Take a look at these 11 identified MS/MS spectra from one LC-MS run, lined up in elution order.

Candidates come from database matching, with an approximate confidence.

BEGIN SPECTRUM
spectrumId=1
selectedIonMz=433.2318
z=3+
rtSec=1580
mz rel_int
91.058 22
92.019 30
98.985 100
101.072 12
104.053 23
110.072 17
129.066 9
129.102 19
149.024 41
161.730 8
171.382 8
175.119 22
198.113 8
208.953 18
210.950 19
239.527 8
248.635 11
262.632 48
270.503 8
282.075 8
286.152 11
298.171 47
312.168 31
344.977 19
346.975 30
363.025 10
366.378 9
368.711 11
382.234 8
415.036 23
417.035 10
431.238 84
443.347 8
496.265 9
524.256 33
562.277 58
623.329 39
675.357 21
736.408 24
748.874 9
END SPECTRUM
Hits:
* HRTEVLMGAQR	very high
Fragment ions:
101.072 → imm(Q)
104.053 → imm(M)
110.072 → imm(H)
129.066 → GA internal
175.119 → y1
198.113 → b3++
262.632 → b4++
286.152 → y2-NH3
312.168 → b5++
368.711 → b6++
431.238 → y4
496.265 → a4
524.256 → b4
562.277 → y5
623.329 → b5
675.357 → y6
736.408 → b6

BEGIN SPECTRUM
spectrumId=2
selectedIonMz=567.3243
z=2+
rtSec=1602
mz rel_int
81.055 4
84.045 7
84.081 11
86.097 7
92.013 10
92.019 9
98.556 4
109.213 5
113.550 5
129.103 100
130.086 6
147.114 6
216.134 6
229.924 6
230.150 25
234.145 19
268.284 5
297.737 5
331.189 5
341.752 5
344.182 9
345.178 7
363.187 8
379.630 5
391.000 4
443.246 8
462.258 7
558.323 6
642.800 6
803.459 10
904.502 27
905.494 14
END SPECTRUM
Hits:
* TKTEIVVESK	very high
Fragment ions:
84.045 → imm(E-H2O)
84.081 → imm(K-NH3)
86.097 → imm(L/I)
129.103 → y1-H2O
130.086 → y1-NH3
147.114 → y1
216.134 → y2-H2O
230.150 → b2
234.145 → y2
344.182 → TEI internal
345.178 → y3-H2O
363.187 → y3
462.258 → y4
558.323 → prec-H2O++
803.459 → y7
904.502 → y8

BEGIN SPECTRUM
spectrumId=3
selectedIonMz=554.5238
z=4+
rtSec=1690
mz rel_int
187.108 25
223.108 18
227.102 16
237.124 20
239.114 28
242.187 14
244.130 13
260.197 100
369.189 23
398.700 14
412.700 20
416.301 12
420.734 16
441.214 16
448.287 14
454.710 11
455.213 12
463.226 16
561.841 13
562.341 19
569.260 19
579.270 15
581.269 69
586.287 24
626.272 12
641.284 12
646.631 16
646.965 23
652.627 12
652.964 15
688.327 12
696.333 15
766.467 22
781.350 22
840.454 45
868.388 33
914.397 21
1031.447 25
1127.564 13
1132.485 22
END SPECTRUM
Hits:
* KDVQDTHTYSAEPDRPDIK	high
Fragment ions:
227.102 → b2-NH3
242.187 → y2-H2O
244.130 → b2
260.197 → y2
369.189 → PDR internal
412.700 → b7++
420.734 → y7++
454.710 → b8-NH3++
455.213 → b8-NH3++ isotope
463.226 → b8++
569.260 → b5-NH3
579.270 → b10-H2O++
581.269 → PDRPD internal
586.287 → b5
652.627 → b17+++
652.964 → b17+++ isotope
696.333 → y12++
840.454 → y7
1127.564 → y10

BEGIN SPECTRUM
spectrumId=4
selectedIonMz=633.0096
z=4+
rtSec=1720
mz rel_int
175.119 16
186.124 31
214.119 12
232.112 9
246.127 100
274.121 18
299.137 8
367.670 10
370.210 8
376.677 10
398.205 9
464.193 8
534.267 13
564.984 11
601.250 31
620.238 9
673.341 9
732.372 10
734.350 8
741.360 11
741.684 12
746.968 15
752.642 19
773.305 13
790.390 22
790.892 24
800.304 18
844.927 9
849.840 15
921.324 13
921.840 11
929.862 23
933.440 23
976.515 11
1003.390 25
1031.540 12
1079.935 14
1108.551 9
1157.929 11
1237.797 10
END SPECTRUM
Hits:
* C[+57.0215]LPGSGVC[+57.0215]VGC[+57.0215]QHNTEGDHC[+57.0215]ER	high
Fragment ions:
175.119 → y1
246.127 → a2
274.121 → b2
299.137 → PGSG internal
398.205 → PGSGV internal
464.193 → y3
601.250 → y4
620.238 → y15+++
752.642 → y20+++
773.305 → y6
800.304 → y13++
849.840 → y14++
929.862 → y15++
1003.390 → y8
1079.935 → y19++

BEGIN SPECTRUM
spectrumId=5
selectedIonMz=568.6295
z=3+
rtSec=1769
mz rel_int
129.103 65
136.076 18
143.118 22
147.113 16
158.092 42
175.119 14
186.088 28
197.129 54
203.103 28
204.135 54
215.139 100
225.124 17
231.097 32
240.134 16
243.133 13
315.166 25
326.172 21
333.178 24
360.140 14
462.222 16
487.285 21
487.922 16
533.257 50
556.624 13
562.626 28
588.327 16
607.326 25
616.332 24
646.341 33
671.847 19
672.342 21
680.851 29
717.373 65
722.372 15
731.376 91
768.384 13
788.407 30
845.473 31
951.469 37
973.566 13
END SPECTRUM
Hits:
* ELTEEEKKALAEEGK	very high
Fragment ions:
129.103 → y1-H2O
147.113 → y1
203.103 → TE-CO internal
204.135 → y2
215.139 → a2
225.124 → b2-H2O
231.097 → TE internal
243.133 → b2
315.166 → y3-H2O
326.172 → b3-H2O
333.178 → y3
360.140 → TEE internal
462.222 → y4
487.285 → y9++
487.922 → y13+++
533.257 → y5
562.626 → prec-H2O+++
607.326 → y11-H2O++
616.332 → y11++
646.341 → y6
671.847 → y12-H2O++
672.342 → y12-NH3++
680.851 → y12++
717.373 → y7
722.372 → y13-H2O++
731.376 → y13++
845.473 → y8
973.566 → y9

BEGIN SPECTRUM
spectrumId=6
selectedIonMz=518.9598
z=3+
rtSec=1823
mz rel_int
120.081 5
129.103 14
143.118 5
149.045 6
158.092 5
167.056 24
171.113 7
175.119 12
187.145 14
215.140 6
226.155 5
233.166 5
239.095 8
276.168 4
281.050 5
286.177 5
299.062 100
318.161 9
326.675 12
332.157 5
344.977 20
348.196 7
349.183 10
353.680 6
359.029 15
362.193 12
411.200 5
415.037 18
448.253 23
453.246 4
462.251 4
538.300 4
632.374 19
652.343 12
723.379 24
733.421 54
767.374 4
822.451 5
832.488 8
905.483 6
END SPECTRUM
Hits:
* SPKPQNAVTIAVSSR	very high
Fragment ions:
143.118 → AV-CO internal
158.092 → y1-NH3
171.113 → AV internal
175.119 → y1
187.145 → TI-CO internal
215.140 → TI internal
226.155 → PK internal
286.177 → TIA internal
318.161 → b6-NH3++
326.675 → b6++
332.157 → y3-NH3
349.183 → y3
353.680 → b7-NH3++
362.193 → b7++
411.200 → PQNA internal
448.253 → y4
453.246 → b9-H2O++
462.251 → b9++
538.300 → b5
632.374 → y6
652.343 → b6
723.379 → b7
733.421 → y7
822.451 → b8
832.488 → y8
905.483 → b9-H2O

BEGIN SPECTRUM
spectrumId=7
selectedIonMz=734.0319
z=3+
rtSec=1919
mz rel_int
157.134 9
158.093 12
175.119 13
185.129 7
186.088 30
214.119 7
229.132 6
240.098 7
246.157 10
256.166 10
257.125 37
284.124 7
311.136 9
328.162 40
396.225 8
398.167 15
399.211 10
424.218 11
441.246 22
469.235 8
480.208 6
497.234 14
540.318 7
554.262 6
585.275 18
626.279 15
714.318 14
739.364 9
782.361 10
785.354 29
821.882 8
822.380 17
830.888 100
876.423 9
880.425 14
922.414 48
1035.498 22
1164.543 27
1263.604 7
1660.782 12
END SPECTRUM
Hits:
* NAAALVPGENVEIHAEGESHR	very high
Fragment ions:
157.134 → AL-CO internal
158.093 → a2
175.119 → y1
185.129 → AL internal
186.088 → b2
214.119 → NV internal
229.132 → a3
240.098 → b3-NH3
256.166 → AAL internal
257.125 → b3
284.124 → PGE internal
311.136 → b4-NH3
328.162 → b4
398.167 → PGEN internal
399.211 → y3
424.218 → b5-NH3
441.246 → b5
497.234 → PGENV internal
540.318 → b6
585.275 → y5
626.279 → PGENVE internal
714.318 → y6
782.361 → y14++
785.354 → y7
821.882 → y15-H2O++
822.380 → y15-NH3++
830.888 → y15++
880.425 → y16++
922.414 → y8
1035.498 → y9
1164.543 → y10
1263.604 → y11
1660.782 → y15

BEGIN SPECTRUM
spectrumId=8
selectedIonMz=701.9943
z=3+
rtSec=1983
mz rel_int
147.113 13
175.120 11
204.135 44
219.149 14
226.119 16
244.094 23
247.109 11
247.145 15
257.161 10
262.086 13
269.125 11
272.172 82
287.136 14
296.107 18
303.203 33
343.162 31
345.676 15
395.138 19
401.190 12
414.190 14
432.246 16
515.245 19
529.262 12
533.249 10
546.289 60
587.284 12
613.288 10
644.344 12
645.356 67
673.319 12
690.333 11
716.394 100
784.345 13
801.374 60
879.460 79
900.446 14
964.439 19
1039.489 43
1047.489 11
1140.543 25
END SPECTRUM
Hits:
* VDKGDTGQYTC[+57.0215]YAVNEVGK	very high
Fragment ions:
147.113 → y1
204.135 → y2
244.094 → NE internal
262.086 → TC[+57.0215] internal
269.125 → TGQ-H2O internal
287.136 → TGQ internal
303.203 → y3
343.162 → VNE internal
395.138 → C[+57.0215]YA internal
401.190 → b8++
432.246 → y4
515.245 → b5
529.262 → y5-NH3
533.249 → b10++
546.289 → y5
645.356 → y6
673.319 → b7
716.394 → y7
784.345 → b8-NH3
801.374 → b8
879.460 → y8
964.439 → b9
1039.489 → y9
1047.489 → b10-H2O
1140.543 → y10

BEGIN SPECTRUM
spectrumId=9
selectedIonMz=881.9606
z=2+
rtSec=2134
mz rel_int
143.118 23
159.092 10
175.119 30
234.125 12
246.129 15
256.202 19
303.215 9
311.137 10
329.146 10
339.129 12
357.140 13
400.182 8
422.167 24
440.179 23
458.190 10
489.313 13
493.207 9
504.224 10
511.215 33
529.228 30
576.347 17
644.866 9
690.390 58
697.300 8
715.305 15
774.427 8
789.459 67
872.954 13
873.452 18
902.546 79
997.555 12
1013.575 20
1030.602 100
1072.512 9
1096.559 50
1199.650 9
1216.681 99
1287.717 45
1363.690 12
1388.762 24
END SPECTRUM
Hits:
* ESGTTAWQLVNSSVKR	very high
Fragment ions:
159.092 → imm(W)
175.119 → y1
303.215 → y2
357.140 → b4-H2O
458.190 → b5-H2O
489.313 → y4
529.228 → b6-H2O
576.347 → y5
690.390 → y6
715.305 → b7-H2O
789.459 → y7
872.954 → prec-H2O++
873.452 → prec-NH3++
902.546 → y8
1013.575 → y9-NH3
1030.602 → y9
1199.650 → y10-NH3
1216.681 → y10
1287.717 → y11
1388.762 → y12

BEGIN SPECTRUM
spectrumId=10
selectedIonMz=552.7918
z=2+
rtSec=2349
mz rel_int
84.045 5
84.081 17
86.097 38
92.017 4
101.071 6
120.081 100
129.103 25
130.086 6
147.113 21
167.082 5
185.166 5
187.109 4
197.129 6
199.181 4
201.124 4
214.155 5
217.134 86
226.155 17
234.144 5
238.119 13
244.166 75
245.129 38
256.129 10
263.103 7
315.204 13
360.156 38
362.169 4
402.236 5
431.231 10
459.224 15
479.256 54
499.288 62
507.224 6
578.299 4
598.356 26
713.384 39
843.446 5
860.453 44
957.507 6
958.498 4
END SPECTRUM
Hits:
* FPFDVPSAPK	very high
Fragment ions:
84.081 → imm(K-NH3)
120.081 → imm(F)
129.103 → y1-H2O
130.086 → y1-NH3
147.113 → y1
197.129 → VP internal
217.134 → a2
226.155 → y2-H2O
238.119 → PSA-H2O internal
244.166 → y2
245.129 → b2
256.129 → PSA internal
263.103 → FD internal
315.204 → y3
360.156 → PFD internal
362.169 → FDV internal
402.236 → y4
459.224 → PFDV internal
479.256 → y9++
499.288 → y5
507.224 → b4
598.356 → y6
713.384 → y7
860.453 → y8
957.507 → y9

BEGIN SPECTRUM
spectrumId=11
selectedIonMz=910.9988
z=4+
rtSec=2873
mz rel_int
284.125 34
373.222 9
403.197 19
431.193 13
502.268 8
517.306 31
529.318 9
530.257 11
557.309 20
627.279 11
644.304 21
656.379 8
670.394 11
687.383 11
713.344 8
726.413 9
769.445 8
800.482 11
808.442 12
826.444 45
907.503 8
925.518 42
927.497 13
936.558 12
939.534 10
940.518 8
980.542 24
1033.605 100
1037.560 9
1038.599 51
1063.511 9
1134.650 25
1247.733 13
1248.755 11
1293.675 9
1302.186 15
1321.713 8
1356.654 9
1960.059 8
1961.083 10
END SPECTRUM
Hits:
* VPATPVGFGVIPEGFVNPGETTGGLLTPPLHEILSK	high
Fragment ions:
284.125 → PEG internal
431.193 → PEGF internal
517.306 → y9++
530.257 → PEGFV internal
557.309 → PVGFGV internal
644.304 → PEGFVN internal
687.383 → PPLHEI internal
726.413 → y6
808.442 → b9-H2O
826.444 → b9
907.503 → b10-H2O
925.518 → b10
936.558 → y8
980.542 → y19++
1033.605 → y9
1037.560 → y20++
1038.599 → b11
1134.650 → y10
1247.733 → y11
1293.675 → y25-NH3++
1302.186 → y25++
1321.713 → b14
1960.059 → y19

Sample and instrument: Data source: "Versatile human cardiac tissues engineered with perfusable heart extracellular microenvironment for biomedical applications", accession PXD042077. The origin of the sample is Sus scrofa domesticus. Conditions of this sample: material: decellularized heart extracellular matrix hydrogel. The enzyme used for digestion was trypsin. Mass spectrometer: Q Exactive HF. Fragmentation method: HCD.